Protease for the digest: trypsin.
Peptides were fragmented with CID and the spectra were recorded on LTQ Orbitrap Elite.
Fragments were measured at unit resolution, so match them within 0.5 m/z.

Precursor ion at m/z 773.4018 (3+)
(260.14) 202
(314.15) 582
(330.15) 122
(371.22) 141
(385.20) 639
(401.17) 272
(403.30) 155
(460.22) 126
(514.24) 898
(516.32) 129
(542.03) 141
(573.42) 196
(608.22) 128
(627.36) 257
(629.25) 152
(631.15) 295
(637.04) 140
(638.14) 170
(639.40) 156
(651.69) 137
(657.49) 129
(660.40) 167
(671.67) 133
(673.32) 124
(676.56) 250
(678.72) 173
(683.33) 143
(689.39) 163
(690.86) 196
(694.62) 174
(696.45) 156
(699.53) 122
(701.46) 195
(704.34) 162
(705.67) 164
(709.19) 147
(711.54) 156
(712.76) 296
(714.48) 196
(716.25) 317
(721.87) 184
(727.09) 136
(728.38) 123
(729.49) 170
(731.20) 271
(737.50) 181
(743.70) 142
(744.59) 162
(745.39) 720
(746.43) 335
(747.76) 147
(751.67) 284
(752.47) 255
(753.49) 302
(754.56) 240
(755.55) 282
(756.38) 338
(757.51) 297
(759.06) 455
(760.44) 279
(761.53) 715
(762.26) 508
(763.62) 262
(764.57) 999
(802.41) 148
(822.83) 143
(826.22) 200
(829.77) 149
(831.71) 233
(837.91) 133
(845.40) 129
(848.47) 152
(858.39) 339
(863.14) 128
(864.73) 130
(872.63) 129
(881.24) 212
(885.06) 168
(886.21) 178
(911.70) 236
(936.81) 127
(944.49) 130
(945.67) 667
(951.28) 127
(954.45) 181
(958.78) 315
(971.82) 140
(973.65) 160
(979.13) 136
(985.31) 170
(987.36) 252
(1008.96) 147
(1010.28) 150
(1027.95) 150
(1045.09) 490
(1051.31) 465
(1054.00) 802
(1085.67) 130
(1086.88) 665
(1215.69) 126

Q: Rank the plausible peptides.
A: VISEEVGMKLESASLNDLGQAK - firm

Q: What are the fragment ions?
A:
385.20: y4-18
403.30: y4
516.32: y5
657.49: b6
673.32: y13^2
714.48: b7
731.20: b14^2
737.50: y14^2
745.39: y7
746.43: y7 iso1
831.71: y16^2
845.40: b8
858.39: y8
881.24: y17^2
945.67: y18^2 or y9
958.78: b18^2
973.65: b9
1010.28: y19^2
1051.31: b20^2
1054.00: y20^2
1086.88: b21^2
1215.69: b11

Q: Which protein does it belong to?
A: Chaperonin GroEL (groEL, A0A1E7YW66), residues 300 to 321.

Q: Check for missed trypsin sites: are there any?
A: Cleavage was missed after K9, for a total of 1.

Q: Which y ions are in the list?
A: y4, y5, y7, y8, y13, y14, y16, y17, y19 and y20.

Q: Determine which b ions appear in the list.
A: b6, b7, b8, b9, b11, b14, b18, b20 and b21.